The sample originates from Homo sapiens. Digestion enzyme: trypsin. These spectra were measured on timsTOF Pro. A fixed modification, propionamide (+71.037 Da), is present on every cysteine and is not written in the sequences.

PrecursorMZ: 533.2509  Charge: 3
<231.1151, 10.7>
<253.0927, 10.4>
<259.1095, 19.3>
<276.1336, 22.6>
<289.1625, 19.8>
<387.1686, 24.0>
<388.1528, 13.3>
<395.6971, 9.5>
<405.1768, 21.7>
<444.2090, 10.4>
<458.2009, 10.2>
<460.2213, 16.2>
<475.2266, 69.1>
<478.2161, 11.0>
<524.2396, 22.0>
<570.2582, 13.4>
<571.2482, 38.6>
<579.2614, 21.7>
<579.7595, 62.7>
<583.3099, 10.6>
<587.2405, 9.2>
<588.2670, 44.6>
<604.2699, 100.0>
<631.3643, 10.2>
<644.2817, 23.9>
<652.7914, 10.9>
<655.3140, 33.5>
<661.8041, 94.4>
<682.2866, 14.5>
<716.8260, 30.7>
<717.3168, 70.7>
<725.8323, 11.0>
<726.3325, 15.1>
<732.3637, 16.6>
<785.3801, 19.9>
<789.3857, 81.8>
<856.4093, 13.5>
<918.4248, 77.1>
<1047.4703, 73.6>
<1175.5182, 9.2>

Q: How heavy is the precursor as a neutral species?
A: First m/z − 1.00728, then × 3: 1596.731 Da.

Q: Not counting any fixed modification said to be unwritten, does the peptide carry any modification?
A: Nope.

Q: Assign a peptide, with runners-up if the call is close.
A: FQFQEEGKEGENR
ID confidence: 99%

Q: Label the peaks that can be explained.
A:
y2	289.1625
y4	475.2266
y5	604.2699
y6	732.3637
y7	789.3857
y8	918.4248
y9	1047.4703
y9++	524.2396
y10++	588.2670
y11++	661.8041
y12++	725.8323
b2	276.1336
y4-NH3	458.2009
y5-NH3	587.2405
y10-H2O++	579.2614
y10-NH3++	579.7595
y11-H2O++	652.7914
y12-H2O++	716.8260
y12-NH3++	717.3168
b2-NH3	259.1095
int FQE-H2O	387.1686
int FQE	405.1768
int EEGK	444.2090
y12++ isotope	726.3325